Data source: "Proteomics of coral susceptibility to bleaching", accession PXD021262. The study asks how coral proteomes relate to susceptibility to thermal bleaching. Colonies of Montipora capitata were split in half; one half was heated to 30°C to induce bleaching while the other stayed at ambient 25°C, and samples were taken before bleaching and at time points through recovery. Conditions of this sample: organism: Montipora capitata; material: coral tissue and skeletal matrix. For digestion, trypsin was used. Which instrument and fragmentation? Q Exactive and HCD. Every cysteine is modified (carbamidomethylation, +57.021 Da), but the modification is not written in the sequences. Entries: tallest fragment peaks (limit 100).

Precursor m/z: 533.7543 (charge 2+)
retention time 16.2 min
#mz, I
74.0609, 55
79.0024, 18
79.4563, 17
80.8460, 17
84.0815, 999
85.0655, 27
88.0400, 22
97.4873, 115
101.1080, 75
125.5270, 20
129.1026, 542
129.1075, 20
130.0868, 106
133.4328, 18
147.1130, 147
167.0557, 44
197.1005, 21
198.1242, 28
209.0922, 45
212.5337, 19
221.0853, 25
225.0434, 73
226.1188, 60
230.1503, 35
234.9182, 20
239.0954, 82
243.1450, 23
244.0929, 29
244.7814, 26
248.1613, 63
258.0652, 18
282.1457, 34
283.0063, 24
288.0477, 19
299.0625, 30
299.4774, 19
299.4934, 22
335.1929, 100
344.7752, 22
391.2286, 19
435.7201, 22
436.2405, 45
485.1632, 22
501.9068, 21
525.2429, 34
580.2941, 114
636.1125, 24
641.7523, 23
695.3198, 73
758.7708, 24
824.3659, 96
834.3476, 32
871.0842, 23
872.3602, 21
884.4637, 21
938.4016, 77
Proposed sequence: KNEDGSTSTK [0.99]
Modifications: none
Molecular formula: C41H71N13O20
Monoisotopic mass: 1065.4938 Da
Precursor neutral mass: 1065.494 Da
Explained peaks: 74.06 -> imm. T, 84.08 -> imm. K-NH3, 88.04 -> imm. D, 101.11 -> a1, 129.10 -> y1-H2O, 130.09 -> y1-NH3, 147.11 -> y1, 226.12 -> b2-NH3, 230.15 -> y2-H2O, 243.15 -> b2, 248.16 -> y2, 335.19 -> y3, 436.24 -> y4, 525.24 -> parent-NH3^2+, 580.29 -> y6, 695.32 -> y7, 824.37 -> y8, 938.40 -> y9